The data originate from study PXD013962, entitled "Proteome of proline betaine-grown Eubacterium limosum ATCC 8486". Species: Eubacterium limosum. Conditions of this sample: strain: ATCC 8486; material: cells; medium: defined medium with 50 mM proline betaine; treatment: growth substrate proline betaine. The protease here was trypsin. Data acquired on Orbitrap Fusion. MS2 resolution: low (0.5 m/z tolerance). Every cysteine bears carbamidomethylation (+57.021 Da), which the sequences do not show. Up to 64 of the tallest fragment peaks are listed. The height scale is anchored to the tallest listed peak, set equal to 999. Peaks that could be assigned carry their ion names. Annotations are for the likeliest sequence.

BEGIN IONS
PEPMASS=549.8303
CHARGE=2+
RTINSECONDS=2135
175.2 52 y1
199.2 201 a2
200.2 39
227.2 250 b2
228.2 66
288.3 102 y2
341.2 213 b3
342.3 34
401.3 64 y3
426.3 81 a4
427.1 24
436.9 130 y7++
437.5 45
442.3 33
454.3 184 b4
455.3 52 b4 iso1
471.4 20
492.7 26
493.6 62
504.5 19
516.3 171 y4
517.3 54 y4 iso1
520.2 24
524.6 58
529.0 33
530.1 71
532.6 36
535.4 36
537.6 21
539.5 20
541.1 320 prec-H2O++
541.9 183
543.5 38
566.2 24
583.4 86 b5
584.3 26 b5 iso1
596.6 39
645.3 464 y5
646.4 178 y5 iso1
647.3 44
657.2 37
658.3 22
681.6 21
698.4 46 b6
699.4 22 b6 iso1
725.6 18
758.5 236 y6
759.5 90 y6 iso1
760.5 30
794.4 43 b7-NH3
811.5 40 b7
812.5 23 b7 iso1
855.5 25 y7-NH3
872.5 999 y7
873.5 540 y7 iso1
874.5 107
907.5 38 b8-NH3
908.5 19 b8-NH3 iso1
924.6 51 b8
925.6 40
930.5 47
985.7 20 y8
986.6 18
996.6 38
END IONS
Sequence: LLNLEDILR [99%]
Molecular formula: C49H87N13O15
Calculated mass: 1097.6445 Da
Mass error: +1.4 ppm
Share of listed intensity explained: 78%
Organism: Eubacterium limosum
Order taken from the database: none